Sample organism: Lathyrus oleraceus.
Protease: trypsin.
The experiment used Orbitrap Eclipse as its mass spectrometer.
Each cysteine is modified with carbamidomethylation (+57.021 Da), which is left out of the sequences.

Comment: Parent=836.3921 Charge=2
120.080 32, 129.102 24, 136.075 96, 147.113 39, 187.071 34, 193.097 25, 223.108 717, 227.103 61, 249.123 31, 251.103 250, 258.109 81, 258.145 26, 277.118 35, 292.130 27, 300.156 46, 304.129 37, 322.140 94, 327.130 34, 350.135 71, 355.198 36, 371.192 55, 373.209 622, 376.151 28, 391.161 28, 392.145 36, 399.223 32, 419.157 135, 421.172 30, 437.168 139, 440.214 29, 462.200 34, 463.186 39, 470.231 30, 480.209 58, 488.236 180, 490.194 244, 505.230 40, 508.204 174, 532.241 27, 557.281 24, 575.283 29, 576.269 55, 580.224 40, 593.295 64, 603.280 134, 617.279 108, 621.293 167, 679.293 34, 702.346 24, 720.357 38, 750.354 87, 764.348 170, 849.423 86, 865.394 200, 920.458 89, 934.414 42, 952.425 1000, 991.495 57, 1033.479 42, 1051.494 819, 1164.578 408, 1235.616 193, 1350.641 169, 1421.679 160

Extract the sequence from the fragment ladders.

Taking the precursor at m/z 836.3921 with its charge of 2+, we get a neutral mass of 1670.770 Da.

For the y series, read from the C-terminus and start from water plus a proton (19.018):
y1 147.113: +128.095 = K
y3 373.209: +226.096 = maybe E + P; order not shown
y4 488.236: +115.027 = D
y5 617.279: +129.043 = E
y6 764.348: +147.069 = F
y7 865.394: +101.046 = T
y8 952.425: +87.031 = S
y9 1051.494: +99.069 = V
y10 1164.578: +113.084 = L/I
y11 1235.616: +71.038 = A
y12 1350.641: +115.025 = maybe D
y13 1421.679: +71.038 = A
Subtract the last y ion from the whole peptide (MH+): 250.10 = maybe S + Y; order not shown

b series read N-terminus first; origin at a proton (1.007):
b2 251.103: +250.096 = maybe S + Y; order not shown
b3 322.140: +71.037 = A
b4 437.168: +115.028 = maybe D
b5 508.204: +71.036 = A
b6 621.293: +113.089 = L/I
b7 720.357: +99.064 = V

From these steps alone: (250.096 Da)A(115.028 Da)ALVSTFED(226.096 Da)K. Read L as L or I.

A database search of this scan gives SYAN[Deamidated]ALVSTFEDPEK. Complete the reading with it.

Gap 250.096 -> SY (250.095)
Gap 115.028 -> N[Deamidated] (115.027)
Gap 226.096 -> PE (226.095)
Calculated mass 1670.768 Da; observed 1670.770 Da.

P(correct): 0.99
Identified fragments: Imm-F at 120.080, y1-H2O at 129.102, Imm-Y at 136.075, y1 at 147.113, AN[Deamidated] internal at 187.071, a2 at 223.108, PE internal at 227.103, TF internal at 249.123, b2 at 251.103, AN[Deamidated]A internal at 258.109, y2-H2O at 258.145, FE internal at 277.118, N[Deamidated]AL internal at 300.156, b3-H2O at 304.129, b3 at 322.140, YAN[Deamidated] internal at 350.135, y3-H2O at 355.198, AN[Deamidated]AL internal at 371.192, y3 at 373.209, FED internal at 392.145, N[Deamidated]ALV internal at 399.223, b4-H2O at 419.157, YAN[Deamidated]A internal at 421.172, b4 at 437.168, a5 at 480.209, y4 at 488.236, b5-H2O at 490.194, b5 at 508.204, a6 at 593.295, b6-H2O at 603.280, y5 at 617.279, b6 at 621.293, b7-H2O at 702.346, b7 at 720.357, y6 at 764.348, y7 at 865.394, y8-H2O at 934.414, y8 at 952.425, y9-H2O at 1033.479, y9 at 1051.494, y10 at 1164.578, y11 at 1235.616, y12 at 1350.641, y13 at 1421.679